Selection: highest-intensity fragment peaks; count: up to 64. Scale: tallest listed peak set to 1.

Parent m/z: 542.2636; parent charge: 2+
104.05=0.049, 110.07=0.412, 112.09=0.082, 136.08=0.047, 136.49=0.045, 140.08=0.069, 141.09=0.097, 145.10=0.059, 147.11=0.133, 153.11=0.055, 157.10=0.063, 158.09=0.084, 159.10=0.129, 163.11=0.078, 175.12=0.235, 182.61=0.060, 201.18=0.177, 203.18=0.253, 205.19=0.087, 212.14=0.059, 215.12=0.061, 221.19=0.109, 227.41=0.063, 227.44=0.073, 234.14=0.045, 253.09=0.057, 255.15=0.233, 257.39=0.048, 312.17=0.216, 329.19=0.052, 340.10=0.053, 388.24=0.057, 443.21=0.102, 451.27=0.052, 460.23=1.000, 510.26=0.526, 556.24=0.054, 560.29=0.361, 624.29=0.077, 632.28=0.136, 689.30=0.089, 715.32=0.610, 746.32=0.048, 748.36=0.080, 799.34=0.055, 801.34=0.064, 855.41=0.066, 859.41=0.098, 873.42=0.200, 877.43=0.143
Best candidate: [+304.2054]-M[+15.9949]GDMGPR
Match confidence: 95%
Mods: an iTRAQ 8-plex tag on the N-terminus and oxidation on M1
Theoretical neutral mass: 1082.5156 Da
Bonds covered: 4 of 6
From protein: Paraspeckle component 1 (PSPC1, A0A452EWV1)
Location: 390-396
Organism: Capra hircus
Observed mass: 1082.513 Da
Explained peaks: y4 (460.23); parent-CH4SO^2 (510.26); b3-CH4SO (560.29); y1 (175.12); y2-NH3 (255.15); y3-NH3 (312.17); y6 (632.28); y4-NH3 (443.21); y1-NH3 (158.09); R-NH3 immonium (112.09); b5-CH4SO (748.36); b3 (624.29); y3 (329.19); M immonium (104.05)

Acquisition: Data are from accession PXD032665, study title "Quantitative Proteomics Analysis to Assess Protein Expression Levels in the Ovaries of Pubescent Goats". Sample species: Capra hircus. Recorded for this sample: strain: Anhui white goat; material: ovary; itraq mix: prepubertal and pubertal ovaries. Cleavage enzyme: trypsin. Spectra from Q Exactive HF.